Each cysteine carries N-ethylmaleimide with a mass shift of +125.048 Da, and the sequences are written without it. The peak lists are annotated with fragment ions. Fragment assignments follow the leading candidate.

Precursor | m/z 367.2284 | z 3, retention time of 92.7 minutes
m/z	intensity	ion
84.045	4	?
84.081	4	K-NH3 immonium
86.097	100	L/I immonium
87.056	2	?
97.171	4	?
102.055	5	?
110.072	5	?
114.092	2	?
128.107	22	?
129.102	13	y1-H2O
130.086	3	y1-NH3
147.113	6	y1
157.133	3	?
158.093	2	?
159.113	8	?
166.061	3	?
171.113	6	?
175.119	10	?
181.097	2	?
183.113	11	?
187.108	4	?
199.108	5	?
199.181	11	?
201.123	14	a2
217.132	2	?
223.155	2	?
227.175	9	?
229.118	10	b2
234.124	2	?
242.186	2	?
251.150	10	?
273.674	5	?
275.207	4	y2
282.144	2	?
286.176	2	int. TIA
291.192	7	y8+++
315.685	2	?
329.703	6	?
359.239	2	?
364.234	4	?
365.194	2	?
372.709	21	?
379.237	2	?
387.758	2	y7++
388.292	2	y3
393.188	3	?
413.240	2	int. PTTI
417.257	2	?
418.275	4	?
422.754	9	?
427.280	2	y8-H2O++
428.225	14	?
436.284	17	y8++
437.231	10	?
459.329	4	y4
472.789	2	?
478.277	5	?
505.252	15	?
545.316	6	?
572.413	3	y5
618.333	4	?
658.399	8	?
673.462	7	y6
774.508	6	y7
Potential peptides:
- LDPTTIALKK - 99%
Molecular formula: C50H90N12O15; Calculated mass: 1098.6649 Da; Source protein: Acetyl-CoA carboxylase, isoform A (Acc, A1Z784); Protein's organism: Drosophila melanogaster; Measured neutral mass: 1098.663 Da

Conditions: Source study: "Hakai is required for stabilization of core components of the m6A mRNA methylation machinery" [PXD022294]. Sample species: Drosophila melanogaster. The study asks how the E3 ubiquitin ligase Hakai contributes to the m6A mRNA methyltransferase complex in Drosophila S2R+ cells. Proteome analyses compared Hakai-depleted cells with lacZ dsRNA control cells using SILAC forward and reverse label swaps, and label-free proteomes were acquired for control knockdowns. Conditions of this sample: strain: S2R+; material: cells; genotype: control knockdown (lacZ dsRNA). The digesting enzyme was trypsin. Fragmentation by HCD; spectra measured on Q Exactive Plus.